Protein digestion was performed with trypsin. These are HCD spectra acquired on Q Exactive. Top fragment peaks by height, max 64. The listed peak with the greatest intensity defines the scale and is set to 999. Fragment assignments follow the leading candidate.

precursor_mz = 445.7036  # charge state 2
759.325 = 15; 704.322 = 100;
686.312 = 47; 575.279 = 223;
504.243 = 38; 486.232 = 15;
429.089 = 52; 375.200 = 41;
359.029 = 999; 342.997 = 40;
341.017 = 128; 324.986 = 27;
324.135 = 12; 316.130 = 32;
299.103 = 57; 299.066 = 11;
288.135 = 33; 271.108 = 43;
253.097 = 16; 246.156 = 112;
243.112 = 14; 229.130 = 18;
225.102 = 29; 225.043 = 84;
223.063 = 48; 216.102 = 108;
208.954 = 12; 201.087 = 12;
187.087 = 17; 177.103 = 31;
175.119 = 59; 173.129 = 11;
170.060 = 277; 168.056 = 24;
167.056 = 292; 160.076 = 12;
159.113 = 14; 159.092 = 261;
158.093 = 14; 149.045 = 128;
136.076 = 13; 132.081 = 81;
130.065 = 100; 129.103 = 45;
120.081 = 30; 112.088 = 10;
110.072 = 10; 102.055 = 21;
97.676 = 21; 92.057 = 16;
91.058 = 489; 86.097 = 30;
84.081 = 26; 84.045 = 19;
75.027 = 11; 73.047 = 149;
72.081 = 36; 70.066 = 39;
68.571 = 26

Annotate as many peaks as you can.
175.119,y(1)
246.156,y(2)
375.200,y(3)
504.243,y(4)
575.279,y(5)
704.322,y(6)
316.130,b(2)
158.093,y(1)-NH3
229.130,y(2)-NH3
486.232,y(4)-H2O
686.312,y(6)-H2O
288.135,a(2)
84.045,immonium E-H2O
102.055,immonium E
112.088,immonium R-NH3
159.092,immonium W

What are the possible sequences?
{"WEAEEAR": 0.99}

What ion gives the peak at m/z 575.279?
m/z 575.279, ion y(5), the last 5 residues (AEEAR), charge 1+.

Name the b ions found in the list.
b2.

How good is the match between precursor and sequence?
Against the calculated m/z of 445.7038, the error is -0.4 ppm.

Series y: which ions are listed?
y1, y2, y3, y4, y5 and y6.